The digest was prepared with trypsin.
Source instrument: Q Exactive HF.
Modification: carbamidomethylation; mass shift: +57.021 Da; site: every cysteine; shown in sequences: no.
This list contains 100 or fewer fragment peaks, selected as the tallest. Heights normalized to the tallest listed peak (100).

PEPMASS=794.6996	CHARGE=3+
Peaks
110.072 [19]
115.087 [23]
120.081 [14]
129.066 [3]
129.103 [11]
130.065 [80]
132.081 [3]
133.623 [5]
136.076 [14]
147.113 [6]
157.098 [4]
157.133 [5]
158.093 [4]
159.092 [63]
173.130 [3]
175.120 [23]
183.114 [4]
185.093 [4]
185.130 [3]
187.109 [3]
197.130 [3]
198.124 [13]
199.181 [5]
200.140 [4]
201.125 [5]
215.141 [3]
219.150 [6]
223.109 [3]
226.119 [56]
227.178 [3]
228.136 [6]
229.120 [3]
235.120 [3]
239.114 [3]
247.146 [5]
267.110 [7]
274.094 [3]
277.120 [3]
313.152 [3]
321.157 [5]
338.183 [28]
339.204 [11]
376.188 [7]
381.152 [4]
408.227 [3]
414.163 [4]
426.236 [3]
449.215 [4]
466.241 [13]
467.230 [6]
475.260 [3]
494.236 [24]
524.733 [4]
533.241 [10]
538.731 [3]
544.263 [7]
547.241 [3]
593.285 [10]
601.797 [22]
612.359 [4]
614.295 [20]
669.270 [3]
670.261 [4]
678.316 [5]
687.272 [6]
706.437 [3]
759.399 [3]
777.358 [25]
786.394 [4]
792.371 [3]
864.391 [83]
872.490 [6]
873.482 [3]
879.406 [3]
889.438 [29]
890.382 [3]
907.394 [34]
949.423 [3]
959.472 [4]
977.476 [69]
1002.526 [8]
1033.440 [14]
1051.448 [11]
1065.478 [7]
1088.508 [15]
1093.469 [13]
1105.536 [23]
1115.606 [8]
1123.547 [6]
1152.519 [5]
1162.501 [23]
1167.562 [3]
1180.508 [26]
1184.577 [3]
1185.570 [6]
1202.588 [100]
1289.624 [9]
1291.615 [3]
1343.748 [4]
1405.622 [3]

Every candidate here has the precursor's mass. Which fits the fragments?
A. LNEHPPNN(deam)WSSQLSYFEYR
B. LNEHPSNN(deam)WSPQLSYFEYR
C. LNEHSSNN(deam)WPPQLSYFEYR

B.

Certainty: highly likely, 90%
Lower-ranked matches: LNEHPSN(deam)NWSPQLSYFEYR, less likely, 10%
Ions assigned (top candidate):
110.072: Imm-H
120.081: Imm-F
136.076: Imm-Y
157.098: PS-CO internal
158.093: y1-NH3+
159.092: Imm-W
173.130: LS-CO internal
175.120: y1+
183.114: LS-H2O internal
185.093: PS internal
198.124: PQ-CO internal
200.140: a2+
201.125: LS internal
226.119: PQ internal
228.136: b2+
235.120: HP internal
239.114: EH-CO internal
267.110: EH internal
277.120: FE internal
313.152: SPQ internal
321.157: y2-NH3+
338.183: y2+
339.204: PQL internal
381.152: NEH internal
414.163: PSNN(deam) internal
426.236: SPQL internal
449.215: y3-H2O+
466.241: a4+
467.230: y3+
494.236: b4+
538.731: b9-NH3++
544.263: y8-H2O++
547.241: b9++
593.285: y9-NH3++
601.797: y9++
614.295: y4+
678.316: b6+
687.272: PSNN(deam)WS internal
777.358: y5+
792.371: b7+
864.391: y6+
907.394: b8+
949.423: b16-H2O++
959.472: y7-H2O+
977.476: y7+
1065.478: a9+
1088.508: y8-NH3+
1093.469: b9+
1105.536: y8+
1162.501: b10-H2O+
1180.508: b10+
1184.577: y9-H2O+
1185.570: y9-NH3+
1202.588: y9+
1289.624: y10+
1405.622: b12+